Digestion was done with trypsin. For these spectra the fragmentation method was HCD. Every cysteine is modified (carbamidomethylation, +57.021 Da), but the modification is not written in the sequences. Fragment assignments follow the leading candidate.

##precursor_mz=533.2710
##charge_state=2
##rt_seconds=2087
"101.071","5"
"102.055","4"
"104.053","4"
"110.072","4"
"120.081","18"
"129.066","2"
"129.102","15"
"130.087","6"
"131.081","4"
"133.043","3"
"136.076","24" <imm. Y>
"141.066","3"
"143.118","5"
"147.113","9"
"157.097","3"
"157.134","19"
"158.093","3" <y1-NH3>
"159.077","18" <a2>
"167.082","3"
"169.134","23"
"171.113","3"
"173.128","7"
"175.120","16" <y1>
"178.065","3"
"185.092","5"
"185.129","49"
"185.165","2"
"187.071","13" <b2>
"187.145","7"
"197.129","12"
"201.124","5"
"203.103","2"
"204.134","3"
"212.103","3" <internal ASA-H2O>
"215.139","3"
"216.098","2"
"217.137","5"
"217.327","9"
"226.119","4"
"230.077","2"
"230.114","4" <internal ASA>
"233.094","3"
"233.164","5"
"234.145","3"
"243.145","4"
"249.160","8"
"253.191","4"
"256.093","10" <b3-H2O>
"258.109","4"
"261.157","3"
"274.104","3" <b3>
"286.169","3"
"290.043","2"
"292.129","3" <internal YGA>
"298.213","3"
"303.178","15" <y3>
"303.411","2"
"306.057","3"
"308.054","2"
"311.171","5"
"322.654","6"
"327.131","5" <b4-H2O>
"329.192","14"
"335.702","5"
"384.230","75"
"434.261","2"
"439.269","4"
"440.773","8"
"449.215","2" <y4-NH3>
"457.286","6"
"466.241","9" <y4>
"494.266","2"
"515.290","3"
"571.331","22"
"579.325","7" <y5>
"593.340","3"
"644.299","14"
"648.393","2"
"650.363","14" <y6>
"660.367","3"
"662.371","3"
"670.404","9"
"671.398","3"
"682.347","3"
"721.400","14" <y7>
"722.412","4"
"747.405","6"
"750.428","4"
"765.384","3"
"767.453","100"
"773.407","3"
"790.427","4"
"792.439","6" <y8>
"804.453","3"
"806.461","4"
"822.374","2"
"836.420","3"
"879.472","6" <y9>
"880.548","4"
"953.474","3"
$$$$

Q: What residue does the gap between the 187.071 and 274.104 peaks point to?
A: The step is 87.033; serine (S) has residue mass 87.032 and matches it.

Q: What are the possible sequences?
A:
1. DASAAAIYGAR - high

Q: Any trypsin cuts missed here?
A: Zero.

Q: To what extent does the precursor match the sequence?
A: The computed m/z is 533.2698; the error is therefore +2.2 ppm.

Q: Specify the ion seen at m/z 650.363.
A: m/z 650.363 is assigned as y6, that is, the last 6 residues (AIYGAR), charge 1+.